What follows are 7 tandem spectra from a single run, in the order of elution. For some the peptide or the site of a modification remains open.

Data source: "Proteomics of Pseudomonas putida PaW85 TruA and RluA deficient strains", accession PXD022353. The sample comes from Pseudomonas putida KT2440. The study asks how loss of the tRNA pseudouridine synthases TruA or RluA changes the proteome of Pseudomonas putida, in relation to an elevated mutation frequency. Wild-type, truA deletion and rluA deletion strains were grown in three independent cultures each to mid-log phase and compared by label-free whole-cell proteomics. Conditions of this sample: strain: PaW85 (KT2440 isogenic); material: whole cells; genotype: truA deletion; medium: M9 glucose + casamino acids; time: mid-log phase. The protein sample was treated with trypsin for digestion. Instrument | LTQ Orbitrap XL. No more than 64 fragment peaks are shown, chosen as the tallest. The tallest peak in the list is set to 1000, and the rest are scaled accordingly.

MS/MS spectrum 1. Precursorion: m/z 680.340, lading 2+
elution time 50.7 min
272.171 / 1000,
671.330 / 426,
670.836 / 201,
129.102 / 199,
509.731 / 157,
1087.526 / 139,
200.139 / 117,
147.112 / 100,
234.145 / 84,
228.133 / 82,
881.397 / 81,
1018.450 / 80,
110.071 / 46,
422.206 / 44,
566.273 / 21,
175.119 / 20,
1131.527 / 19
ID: QVIHDSASVGMSK at M+1 - 0.99
Cleavages seen: 6 of 12
Annotated peaks: 110.071 [Imm-H] | 129.102 [y1-H2O] | 147.112 [y1] | 200.139 [a2] | 228.133 [b2] | 234.145 [y2] | 422.206 [y4] | 509.731 [y10^2+] | 566.273 [y11^2+] | 670.836 [parent-H2O^2+] | 671.330 [parent-NH3^2+] | 881.397 [y9] | 1018.450 [y10] | 1131.527 [y11]

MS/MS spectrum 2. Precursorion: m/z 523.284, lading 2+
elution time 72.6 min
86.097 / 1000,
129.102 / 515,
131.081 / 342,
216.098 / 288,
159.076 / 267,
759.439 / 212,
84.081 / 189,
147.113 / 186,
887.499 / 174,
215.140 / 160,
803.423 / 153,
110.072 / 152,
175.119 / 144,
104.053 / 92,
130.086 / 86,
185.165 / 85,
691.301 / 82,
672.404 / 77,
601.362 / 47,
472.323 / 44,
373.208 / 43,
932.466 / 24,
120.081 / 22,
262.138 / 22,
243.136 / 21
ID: SAGASAQ(deam)LIAR - 0.99
Cleavages seen: 7 of 10
Annotated peaks: 86.097 [Imm-L/I] | 131.081 [a2] | 159.076 [b2] | 175.119 [y1] | 215.140 [int(Q(deam)L-CO)] | 216.098 [b3] | 243.136 [int(Q(deam)L)] | 472.323 [y4] | 601.362 [y5] | 672.404 [y6] | 759.439 [y7] | 887.499 [y9]

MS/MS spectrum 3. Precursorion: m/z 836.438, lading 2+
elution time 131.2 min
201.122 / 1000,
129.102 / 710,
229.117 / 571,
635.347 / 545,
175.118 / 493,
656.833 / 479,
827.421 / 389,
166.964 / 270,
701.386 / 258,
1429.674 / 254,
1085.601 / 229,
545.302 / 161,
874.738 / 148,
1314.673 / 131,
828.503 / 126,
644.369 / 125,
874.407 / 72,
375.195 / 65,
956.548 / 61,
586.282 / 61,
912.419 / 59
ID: KLDNDEQALVAVAER at M+1 - 0.99
Cleavages seen: 9 of 14
Annotated peaks: 175.118 [y1] | 375.195 [y3] | 545.302 [y5] | 586.282 [b5] | 644.369 [y6] | 827.421 [parent-NH3^2+] | 828.503 [y8] | 956.548 [y9] | 1085.601 [y10] | 1314.673 [y12] | 1429.674 [y13]

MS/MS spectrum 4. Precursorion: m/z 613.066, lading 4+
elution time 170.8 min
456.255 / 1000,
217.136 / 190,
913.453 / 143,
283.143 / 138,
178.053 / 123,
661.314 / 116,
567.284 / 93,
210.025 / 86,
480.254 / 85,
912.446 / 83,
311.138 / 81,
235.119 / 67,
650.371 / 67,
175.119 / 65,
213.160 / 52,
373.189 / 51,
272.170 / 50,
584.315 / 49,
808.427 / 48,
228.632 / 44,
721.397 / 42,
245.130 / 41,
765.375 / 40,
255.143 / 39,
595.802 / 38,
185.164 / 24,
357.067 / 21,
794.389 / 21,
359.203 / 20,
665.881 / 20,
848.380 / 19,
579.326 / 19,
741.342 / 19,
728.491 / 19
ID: MLQYFINKVHENSFLQPSPR at M+1 - 0.55 or MLQYFINKVHEN(deam)SFLQPSPR - 0.15 or MLQYFIN(deam)KVHENSFLQPSPR - 0.15
Annotated peaks for the leading candidate: 175.119 [y1] | 217.136 [a2] | 228.632 [y4^2+] | 245.130 [b2] | 255.143 [y2-NH3] | 272.170 [y2] | 283.143 [int(YF-CO)] | 311.138 [int(YF)] | 359.203 [y3] | 373.189 [b3] | 456.255 [y4] | 567.284 [y5-NH3] | 584.315 [y5] | 794.389 [b13-NH3^2+]

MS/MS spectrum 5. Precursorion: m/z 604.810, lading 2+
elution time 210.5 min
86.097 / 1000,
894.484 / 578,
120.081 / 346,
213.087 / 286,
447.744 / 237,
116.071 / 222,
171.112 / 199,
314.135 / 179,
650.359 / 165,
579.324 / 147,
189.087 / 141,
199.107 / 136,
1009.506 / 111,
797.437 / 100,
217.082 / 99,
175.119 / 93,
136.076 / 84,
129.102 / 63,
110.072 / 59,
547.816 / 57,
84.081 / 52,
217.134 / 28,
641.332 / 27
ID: TPDPFASLFGR at M+1 - 0.99
Cleavages seen: 6 of 10
Annotated peaks: 86.097 [Imm-L/I] | 120.081 [Imm-F] | 171.112 [a2] | 175.119 [y1] | 199.107 [b2] | 213.087 [int(PD)] | 314.135 [b3] | 447.744 [y8^2+] | 579.324 [y5] | 650.359 [y6] | 797.437 [y7] | 894.484 [y8] | 1009.506 [y9]

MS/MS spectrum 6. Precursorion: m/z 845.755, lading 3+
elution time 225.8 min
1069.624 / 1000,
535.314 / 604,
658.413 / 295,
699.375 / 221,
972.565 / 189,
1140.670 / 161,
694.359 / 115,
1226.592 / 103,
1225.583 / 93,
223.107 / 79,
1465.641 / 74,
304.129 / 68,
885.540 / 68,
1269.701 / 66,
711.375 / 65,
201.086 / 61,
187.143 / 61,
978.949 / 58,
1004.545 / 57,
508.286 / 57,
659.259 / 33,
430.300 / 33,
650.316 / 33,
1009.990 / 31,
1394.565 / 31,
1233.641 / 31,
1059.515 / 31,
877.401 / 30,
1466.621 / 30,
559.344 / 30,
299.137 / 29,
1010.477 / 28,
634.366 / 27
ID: ASYSMEFSKYAEAPSNIVEALVK at M+1 - 0.90
Cleavages seen: 8 of 22
Annotated peaks: 201.086 [int(AE)] | 299.137 [int(PSN)] | 304.129 [b3-H2O] | 430.300 [y4] | 535.314 [y10^2+] | 559.344 [y5] | 658.413 [y6] | 885.540 [y8] | 972.565 [y9] | 1069.624 [y10] | 1140.670 [y11] | 1269.701 [y12] | 1465.641 [b13]

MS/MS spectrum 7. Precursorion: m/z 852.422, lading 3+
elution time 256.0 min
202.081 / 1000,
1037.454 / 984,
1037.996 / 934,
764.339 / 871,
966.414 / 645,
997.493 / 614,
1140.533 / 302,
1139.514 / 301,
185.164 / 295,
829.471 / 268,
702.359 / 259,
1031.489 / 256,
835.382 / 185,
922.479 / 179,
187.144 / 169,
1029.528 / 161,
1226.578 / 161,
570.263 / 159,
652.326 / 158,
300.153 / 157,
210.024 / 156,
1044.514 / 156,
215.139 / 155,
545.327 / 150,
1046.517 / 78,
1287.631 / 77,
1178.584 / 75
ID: WSMIALAVSAGTSQLAMASAQDESK at M+2 - 0.60
Annotated peaks: 702.359 [b6] | 764.339 [y7] | 835.382 [y8] | 966.414 [y9] | 1037.454 [y10]